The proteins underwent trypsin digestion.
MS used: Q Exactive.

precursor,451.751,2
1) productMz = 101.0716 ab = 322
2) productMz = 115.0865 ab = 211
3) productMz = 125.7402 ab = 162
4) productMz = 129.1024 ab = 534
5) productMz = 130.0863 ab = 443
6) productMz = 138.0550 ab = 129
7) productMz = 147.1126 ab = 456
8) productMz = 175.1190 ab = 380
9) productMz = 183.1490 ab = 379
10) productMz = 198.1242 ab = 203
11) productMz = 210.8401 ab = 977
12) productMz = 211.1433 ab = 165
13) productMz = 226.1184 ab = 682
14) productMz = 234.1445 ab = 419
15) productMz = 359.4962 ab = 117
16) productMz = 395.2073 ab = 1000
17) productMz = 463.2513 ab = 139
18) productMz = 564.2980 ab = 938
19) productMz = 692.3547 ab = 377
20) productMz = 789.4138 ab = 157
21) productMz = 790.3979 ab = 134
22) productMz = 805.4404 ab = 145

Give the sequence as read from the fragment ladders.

Since the precursor at m/z 451.751 has charge 2+, its neutral mass is 901.487 Da.

y series, read from the C-terminus, beginning at water plus a proton (19.018):
y1 147.1126: +128.0948 = K
y2 234.1445: +87.0319 = S
y ion 463.2513: +229.1068 = a gap that could be Q + T
y ion 564.2980: +101.0467 = T
y ion 692.3547: +128.0567 = Q
y ion 789.4138: +97.0591 = P
Mass difference, last y ion to MH+: 113.08 = L/I

These steps get as far as LPQT(229.1068 Da)SK, leaving the gaps open. Mass does not tell L from I, so L stands for either.

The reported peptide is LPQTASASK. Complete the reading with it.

229.1068 Da is ASA, whose residues add up to 229.106.
Total: 901.487 Da calculated, 901.487 Da from the precursor.

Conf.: 0.99
What each peak is:
  101.07 immonium Q
  129.10 y1-H2O
  130.09 y1-NH3
  147.11 y1
  183.15 a2
  198.12 internal-PQ-CO
  211.14 b2
  226.12 internal-PQ
  234.14 y2
  395.21 y8 2+
  463.25 y5
  564.30 y6
  692.35 y7
  789.41 y8